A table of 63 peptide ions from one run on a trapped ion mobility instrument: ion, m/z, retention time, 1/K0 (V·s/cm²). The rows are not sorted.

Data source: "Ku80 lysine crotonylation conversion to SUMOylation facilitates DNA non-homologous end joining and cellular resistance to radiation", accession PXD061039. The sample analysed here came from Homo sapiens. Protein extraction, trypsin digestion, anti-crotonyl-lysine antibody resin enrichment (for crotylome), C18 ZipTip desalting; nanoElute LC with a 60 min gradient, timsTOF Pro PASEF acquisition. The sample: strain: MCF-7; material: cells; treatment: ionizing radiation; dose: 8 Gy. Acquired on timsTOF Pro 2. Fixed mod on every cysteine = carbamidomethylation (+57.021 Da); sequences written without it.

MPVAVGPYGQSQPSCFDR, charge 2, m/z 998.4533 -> 1/K0 1.164, RT 38.0 min
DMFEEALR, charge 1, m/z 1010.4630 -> 1/K0 1.244, RT 38.9 min
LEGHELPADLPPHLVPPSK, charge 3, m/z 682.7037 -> 1/K0 0.961, RT 38.6 min
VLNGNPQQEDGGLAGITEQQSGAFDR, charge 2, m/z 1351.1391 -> 1/K0 1.343, RT 44.4 min
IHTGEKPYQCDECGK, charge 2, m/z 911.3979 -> 1/K0 1.074, RT 4.3 min
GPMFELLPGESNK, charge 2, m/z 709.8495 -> 1/K0 0.995, RT 51.3 min
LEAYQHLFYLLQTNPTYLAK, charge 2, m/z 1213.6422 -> 1/K0 1.338, RT 76.7 min
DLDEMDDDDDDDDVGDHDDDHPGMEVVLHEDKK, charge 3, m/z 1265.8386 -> 1/K0 1.091, RT 34.4 min
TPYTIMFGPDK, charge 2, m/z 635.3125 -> 1/K0 0.947, RT 42.8 min
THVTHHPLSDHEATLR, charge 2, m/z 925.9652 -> 1/K0 1.130, RT 4.3 min
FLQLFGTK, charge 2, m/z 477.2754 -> 1/K0 0.838, RT 48.7 min
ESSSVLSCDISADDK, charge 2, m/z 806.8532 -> 1/K0 1.045, RT 23.4 min
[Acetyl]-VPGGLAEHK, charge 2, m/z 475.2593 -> 1/K0 0.820, RT 3.8 min
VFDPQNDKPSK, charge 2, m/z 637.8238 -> 1/K0 0.953, RT 6.3 min
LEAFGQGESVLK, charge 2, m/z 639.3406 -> 1/K0 0.963, RT 34.2 min
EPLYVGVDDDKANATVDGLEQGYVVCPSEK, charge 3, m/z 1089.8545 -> 1/K0 1.080, RT 55.6 min
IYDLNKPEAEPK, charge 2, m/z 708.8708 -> 1/K0 0.992, RT 12.4 min
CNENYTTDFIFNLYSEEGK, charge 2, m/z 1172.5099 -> 1/K0 1.264, RT 74.5 min
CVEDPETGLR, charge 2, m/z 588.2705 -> 1/K0 0.883, RT 13.1 min
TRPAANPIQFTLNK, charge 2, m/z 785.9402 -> 1/K0 1.070, RT 28.6 min
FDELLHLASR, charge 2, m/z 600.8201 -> 1/K0 0.962, RT 36.6 min
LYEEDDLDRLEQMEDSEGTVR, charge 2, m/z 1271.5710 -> 1/K0 1.320, RT 51.1 min
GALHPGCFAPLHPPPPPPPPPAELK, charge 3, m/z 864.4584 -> 1/K0 1.129, RT 44.0 min
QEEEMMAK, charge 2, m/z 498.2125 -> 1/K0 0.852, RT 5.1 min
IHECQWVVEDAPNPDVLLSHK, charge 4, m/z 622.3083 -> 1/K0 0.892, RT 51.5 min
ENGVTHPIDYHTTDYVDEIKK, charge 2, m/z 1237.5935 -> 1/K0 1.287, RT 27.8 min
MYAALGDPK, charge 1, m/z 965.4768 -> 1/K0 1.145, RT 15.2 min
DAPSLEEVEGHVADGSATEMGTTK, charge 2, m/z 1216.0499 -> 1/K0 1.335, RT 42.8 min
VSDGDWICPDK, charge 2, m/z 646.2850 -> 1/K0 0.922, RT 25.5 min
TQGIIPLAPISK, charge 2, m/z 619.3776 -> 1/K0 0.953, RT 47.3 min
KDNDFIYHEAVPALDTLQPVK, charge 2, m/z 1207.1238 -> 1/K0 1.300, RT 54.0 min
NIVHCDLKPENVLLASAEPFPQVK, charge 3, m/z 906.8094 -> 1/K0 1.023, RT 56.7 min
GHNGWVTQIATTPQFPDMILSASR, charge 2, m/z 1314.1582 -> 1/K0 1.314, RT 72.2 min
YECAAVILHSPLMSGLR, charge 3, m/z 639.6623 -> 1/K0 0.861, RT 57.3 min
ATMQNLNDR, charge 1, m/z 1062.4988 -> 1/K0 1.132, RT 6.2 min
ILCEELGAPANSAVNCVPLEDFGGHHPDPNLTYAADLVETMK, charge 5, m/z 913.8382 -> 1/K0 1.139, RT 77.4 min
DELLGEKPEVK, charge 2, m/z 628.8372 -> 1/K0 0.942, RT 16.8 min
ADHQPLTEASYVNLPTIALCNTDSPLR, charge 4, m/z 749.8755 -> 1/K0 0.991, RT 68.9 min
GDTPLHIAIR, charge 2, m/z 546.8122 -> 1/K0 0.913, RT 24.3 min
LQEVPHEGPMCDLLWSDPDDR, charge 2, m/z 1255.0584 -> 1/K0 1.286, RT 55.5 min
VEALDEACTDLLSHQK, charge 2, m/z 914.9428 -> 1/K0 1.171, RT 35.8 min
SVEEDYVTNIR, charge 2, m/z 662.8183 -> 1/K0 0.973, RT 25.6 min
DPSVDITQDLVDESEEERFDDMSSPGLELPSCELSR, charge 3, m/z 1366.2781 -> 1/K0 1.142, RT 78.5 min
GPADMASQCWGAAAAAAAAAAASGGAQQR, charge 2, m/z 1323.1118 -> 1/K0 1.336, RT 64.9 min
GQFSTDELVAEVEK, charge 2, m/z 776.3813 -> 1/K0 1.041, RT 48.7 min
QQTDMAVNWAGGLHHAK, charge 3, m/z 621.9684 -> 1/K0 0.933, RT 20.5 min
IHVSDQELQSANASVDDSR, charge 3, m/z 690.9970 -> 1/K0 0.881, RT 51.6 min
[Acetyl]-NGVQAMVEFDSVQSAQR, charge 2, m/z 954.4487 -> 1/K0 1.144, RT 55.5 min
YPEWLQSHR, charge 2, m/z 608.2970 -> 1/K0 0.929, RT 19.5 min
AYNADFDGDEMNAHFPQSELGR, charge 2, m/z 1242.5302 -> 1/K0 1.275, RT 43.6 min
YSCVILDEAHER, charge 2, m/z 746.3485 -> 1/K0 1.071, RT 20.6 min
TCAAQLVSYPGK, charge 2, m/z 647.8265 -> 1/K0 0.955, RT 23.1 min
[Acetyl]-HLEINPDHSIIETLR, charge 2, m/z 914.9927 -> 1/K0 1.164, RT 49.9 min
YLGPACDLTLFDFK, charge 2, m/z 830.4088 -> 1/K0 1.105, RT 76.5 min
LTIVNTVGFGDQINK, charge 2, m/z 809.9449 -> 1/K0 1.103, RT 50.0 min
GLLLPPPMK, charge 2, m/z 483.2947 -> 1/K0 0.842, RT 43.1 min
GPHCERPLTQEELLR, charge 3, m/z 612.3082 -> 1/K0 0.854, RT 15.2 min
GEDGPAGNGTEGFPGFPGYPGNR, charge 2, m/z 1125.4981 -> 1/K0 1.211, RT 49.7 min
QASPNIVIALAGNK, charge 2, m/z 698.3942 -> 1/K0 1.008, RT 44.1 min
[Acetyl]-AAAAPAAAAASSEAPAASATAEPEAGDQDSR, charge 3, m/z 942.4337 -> 1/K0 1.231, RT 36.9 min
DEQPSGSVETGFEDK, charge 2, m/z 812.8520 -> 1/K0 1.038, RT 19.6 min
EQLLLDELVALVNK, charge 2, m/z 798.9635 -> 1/K0 1.091, RT 86.5 min
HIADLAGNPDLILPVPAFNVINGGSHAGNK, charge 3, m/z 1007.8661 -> 1/K0 1.119, RT 74.8 min